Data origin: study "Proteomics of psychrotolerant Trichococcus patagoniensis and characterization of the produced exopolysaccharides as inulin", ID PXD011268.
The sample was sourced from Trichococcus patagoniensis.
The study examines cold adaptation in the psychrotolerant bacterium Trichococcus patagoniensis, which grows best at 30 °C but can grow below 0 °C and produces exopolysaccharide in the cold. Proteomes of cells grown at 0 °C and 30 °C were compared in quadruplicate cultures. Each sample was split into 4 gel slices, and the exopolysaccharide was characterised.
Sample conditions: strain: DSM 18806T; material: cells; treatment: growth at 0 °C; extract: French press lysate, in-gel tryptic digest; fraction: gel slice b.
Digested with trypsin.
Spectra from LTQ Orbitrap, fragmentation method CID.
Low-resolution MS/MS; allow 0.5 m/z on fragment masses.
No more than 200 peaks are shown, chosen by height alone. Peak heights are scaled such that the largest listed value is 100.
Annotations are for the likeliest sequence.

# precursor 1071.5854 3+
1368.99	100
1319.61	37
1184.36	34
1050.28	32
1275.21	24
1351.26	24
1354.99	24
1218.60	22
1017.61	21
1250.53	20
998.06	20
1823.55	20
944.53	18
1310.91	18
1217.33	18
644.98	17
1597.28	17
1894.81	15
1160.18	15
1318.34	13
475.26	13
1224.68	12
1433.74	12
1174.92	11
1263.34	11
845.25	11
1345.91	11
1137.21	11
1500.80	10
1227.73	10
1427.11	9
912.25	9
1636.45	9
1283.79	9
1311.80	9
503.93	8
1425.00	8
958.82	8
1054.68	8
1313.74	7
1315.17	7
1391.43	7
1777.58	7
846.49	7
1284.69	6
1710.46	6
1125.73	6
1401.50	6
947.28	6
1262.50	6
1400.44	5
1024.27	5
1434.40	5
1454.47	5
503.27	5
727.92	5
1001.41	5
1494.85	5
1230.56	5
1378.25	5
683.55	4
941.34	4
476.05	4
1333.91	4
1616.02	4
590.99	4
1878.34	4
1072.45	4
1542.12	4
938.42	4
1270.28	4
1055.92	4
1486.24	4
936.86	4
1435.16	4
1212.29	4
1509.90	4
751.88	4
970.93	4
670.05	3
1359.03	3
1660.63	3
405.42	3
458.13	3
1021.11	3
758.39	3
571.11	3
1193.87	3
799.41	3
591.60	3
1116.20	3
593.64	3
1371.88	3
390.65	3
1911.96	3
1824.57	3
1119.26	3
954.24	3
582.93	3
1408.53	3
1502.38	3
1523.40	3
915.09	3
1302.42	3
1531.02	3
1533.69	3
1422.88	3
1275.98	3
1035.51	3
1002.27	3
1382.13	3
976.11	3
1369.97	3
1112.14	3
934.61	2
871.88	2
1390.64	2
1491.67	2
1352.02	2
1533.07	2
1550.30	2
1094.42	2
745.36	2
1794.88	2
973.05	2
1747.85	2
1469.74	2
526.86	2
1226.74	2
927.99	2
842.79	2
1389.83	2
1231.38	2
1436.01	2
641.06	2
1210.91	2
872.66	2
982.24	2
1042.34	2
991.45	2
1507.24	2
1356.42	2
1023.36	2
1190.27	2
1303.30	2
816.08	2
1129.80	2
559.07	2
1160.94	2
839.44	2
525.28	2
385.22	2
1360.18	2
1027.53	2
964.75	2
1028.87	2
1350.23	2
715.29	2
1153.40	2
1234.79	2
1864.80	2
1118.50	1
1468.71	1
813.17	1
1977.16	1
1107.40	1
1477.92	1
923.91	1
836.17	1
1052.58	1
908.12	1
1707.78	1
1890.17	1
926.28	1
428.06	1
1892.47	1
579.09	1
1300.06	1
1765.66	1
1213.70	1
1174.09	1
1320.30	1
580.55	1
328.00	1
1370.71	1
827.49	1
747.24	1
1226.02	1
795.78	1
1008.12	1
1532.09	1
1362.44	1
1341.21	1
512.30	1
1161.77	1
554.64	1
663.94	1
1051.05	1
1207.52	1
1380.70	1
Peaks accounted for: y4 475.26, y6 +AV 644.98, y8 +SL 845.25, y11 +SEV 1160.18, y12 +G 1217.33, y13 +T 1318.34, y15 +IA 1502.38, y25++ 1263.34, y27++ +SP 1354.99, b5 503.93, b6 +S 590.99, b18 1823.55, b18++ 912.25, b19 +A 1894.81, b20++ +T 998.06, b24++ 1184.36, b25++ +S 1227.73, y27-H2O++ 1345.91, b7-H2O 670.05, b27-H2O++ 1310.91, b29-H2O++ 1425.00, b18 isotope 1824.57
Candidate peptides:
#1 GAYVLSPQQGETPVGILIATGSEVSLAVEAQK	0.90
Formula: C142H234N36O48
Precursor mass error: +11.4 ppm
Matched intensity: 26%
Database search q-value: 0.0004
Taxon: Trichococcus patagoniensis